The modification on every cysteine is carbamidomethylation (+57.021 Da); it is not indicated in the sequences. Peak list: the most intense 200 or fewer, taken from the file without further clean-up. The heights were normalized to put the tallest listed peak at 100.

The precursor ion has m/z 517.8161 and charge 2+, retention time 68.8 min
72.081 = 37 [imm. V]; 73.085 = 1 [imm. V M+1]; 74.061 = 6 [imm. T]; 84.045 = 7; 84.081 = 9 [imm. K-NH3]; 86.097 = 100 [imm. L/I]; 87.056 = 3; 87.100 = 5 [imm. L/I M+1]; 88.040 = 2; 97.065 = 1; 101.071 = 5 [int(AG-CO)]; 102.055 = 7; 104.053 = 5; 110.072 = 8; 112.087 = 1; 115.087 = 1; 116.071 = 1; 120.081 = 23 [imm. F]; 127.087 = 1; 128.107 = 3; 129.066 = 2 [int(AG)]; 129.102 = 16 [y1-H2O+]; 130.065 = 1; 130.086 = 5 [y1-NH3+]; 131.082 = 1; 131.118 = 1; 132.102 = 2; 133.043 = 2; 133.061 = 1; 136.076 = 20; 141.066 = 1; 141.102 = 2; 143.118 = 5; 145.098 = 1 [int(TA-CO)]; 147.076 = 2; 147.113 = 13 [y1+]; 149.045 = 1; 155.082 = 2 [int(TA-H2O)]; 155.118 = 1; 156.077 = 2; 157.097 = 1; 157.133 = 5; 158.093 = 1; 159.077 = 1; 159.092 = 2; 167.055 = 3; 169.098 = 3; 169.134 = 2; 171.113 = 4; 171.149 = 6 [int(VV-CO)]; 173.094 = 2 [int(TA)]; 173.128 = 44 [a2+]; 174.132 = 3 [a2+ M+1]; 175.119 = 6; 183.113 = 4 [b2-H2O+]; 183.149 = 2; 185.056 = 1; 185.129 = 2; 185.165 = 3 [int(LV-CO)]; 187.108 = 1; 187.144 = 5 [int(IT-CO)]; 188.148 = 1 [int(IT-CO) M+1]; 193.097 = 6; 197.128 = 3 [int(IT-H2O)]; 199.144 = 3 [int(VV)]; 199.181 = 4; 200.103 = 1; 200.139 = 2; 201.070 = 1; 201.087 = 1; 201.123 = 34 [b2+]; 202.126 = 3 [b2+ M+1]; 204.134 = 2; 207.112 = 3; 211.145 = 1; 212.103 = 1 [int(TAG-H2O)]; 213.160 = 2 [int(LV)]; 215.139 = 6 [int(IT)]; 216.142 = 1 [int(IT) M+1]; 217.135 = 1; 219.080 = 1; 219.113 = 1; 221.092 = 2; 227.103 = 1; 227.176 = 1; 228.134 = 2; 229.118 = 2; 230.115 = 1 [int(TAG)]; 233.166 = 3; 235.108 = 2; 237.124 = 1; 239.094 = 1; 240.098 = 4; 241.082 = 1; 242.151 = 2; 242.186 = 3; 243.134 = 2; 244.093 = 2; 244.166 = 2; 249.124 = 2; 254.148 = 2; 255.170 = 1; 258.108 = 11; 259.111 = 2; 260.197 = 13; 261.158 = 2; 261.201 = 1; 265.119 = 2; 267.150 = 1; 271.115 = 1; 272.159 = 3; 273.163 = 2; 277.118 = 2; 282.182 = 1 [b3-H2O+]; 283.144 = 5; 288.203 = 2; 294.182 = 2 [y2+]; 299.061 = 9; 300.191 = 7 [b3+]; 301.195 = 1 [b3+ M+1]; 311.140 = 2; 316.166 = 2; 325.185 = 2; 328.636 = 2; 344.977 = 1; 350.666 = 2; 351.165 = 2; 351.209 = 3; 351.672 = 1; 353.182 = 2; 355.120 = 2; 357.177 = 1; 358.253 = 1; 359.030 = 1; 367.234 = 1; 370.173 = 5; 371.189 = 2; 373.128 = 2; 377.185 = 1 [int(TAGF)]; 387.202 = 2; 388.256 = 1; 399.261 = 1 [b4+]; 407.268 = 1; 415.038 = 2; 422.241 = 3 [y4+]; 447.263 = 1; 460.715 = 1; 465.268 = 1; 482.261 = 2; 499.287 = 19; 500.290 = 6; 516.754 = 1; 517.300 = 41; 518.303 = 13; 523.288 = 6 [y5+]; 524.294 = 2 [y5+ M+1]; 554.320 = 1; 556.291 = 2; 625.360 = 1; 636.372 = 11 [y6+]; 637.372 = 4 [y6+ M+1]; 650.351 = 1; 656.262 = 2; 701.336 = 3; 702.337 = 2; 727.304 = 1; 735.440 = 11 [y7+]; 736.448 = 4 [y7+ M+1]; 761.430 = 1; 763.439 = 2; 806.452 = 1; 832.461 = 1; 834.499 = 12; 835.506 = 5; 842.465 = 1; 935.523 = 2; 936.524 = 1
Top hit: SLVVITAGFK
Estimated confidence: almost certain, 99%
Error: +0.4 ppm; Matched intensity: 50%; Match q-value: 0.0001; Protein match: Acetyl-CoA synthetase (GL50803_0013608, A0A644F3U0); Organism: Giardia intestinalis; Order not shown by the fragments: S1-L2, A7-G8
Further peaks fit a co-eluting peptide: VTALNEFLK, charge 2, m/z 517.80; its peaks: y2+ 260.197; b3+ 272.159; y3+ 407.268; b5+ 499.287; y5+ 650.351; y6+ 763.439; y8+ 935.523

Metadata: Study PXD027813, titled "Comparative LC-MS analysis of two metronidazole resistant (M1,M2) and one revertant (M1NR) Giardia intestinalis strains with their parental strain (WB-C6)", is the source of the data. Taxonomy: Giardia lamblia ATCC 50803. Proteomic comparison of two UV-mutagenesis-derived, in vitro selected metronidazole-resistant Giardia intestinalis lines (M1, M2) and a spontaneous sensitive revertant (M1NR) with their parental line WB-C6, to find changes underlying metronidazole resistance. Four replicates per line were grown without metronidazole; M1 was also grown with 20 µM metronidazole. The sample: material: trophozoite cells; medium: TYI-S-33; strain: WB-C6; genotype: parental, metronidazole sensitive. The sample was digested using trypsin. The mass spectrometer used was Q Exactive Plus, with HCD as the fragmentation method.